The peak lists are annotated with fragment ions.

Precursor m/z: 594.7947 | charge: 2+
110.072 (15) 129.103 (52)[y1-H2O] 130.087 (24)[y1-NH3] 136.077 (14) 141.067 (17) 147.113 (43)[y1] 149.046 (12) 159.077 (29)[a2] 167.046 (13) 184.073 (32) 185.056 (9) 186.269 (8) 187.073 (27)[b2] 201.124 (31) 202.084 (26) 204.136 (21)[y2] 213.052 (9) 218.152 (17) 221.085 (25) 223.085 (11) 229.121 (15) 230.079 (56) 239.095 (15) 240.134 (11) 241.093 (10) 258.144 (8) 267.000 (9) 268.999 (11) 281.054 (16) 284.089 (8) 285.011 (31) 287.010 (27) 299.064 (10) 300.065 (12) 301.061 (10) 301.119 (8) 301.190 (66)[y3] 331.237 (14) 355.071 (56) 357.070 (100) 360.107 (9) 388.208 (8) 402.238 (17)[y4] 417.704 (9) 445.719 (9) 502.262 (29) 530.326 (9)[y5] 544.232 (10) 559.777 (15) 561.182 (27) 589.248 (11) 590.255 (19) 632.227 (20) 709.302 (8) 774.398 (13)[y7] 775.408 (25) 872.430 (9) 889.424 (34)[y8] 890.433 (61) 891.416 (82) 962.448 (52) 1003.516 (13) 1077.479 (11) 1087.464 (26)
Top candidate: ADIDDEKTPGK - 99%
PTMs: none
Chemical formula: C49H81N13O21
Theoretical neutral mass: 1187.5670 Da
Precursor error: +6.6 ppm
Intensity explained: 23%
Bond coverage: 8 of 10
From protein: Large ribosomal subunit protein uL24m (MRPL40, P36534)
Location: 135-145
Protein's organism: Saccharomyces cerevisiae
Neutral mass: 1187.575 Da

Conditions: Material from Saccharomyces cerevisiae was analysed. Experimental condition: material: mitochondria; genotype: wild type; method: Orbitrap Exploris 480, DDA positive mode. The protease here was trypsin. How were the ions fragmented? By HCD.